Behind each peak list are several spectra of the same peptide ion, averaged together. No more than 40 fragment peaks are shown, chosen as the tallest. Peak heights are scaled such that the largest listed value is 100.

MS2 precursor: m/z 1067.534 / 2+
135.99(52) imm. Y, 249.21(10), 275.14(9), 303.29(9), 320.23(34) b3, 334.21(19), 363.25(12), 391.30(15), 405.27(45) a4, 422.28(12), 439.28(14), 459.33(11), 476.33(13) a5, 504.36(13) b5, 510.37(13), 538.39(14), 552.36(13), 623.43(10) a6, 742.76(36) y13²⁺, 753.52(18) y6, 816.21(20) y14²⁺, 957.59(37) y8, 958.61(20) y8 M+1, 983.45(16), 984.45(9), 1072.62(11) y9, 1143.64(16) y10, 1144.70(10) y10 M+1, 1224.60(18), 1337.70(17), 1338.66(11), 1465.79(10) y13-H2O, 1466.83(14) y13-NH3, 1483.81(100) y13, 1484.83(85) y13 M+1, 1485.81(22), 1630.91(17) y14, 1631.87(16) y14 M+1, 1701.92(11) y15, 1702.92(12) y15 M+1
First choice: VGYIAFPNEADGFHDQLLK (0.90)
PTMs: none | Elemental formula: C99H144N24O29 | Calculated mass: 2133.0531 Da | Residues the ladder does not order: V1-Y3, P7-E9, G12-F13, H14-K19

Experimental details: The analysed material came from Zea mays. For these spectra the fragmentation method was HCD. Low-resolution MS/MS; allow 0.5 m/z on fragment masses.